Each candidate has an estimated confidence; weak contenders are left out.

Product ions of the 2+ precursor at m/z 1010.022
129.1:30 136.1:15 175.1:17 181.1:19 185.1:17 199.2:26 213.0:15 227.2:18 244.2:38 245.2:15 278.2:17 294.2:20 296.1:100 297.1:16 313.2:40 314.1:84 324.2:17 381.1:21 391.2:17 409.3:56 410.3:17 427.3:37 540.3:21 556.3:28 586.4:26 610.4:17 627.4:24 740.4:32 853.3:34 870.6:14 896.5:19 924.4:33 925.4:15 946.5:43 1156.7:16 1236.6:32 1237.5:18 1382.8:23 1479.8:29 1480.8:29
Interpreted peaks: 129.1: y1-H2O | 185.1: a2 | 213.0: b2 | 227.2: y2-NH3 | 244.2: y2 | 296.1: b3-H2O | 314.1: b3 | 409.3: b4-H2O | 410.3: b4-H2O 13C | 427.3: b4 | 540.3: b5 | 556.3: y5 | 610.4: y6-NH3 | 627.4: y6 | 740.4: y16²⁺ | 853.3: y18²⁺ | 870.6: y9 | 946.5: b9-H2O | 1156.7: y13 | 1382.8: y15 | 1479.8: y16 | 1480.8: y16 13C
Call: DPTLLPPETGGAGGEAPSKPK
Confidence: 99%
Modifications: none
Monoisotopic mass: 2018.0320 Da
Share of listed intensity explained: 65%
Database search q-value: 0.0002
Precursor neutral mass: 2018.029 Da

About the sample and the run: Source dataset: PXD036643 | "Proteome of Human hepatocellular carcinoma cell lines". Sample from Homo sapiens. Conditions of this sample: run type: fraction series; strain: HCCLM3; material: cultured cells; health: hepatocellular carcinoma; medium: DMEM with 10% fetal bovine serum; extract: whole-cell lysate tryptic peptides, high-pH reversed-phase fractionated; fraction: 3. Proteolysis was carried out with trypsin. Note that the data were acquired on Q Exactive HF with HCD fragmentation. Fragment masses are of low resolution, good to about 0.5 m/z.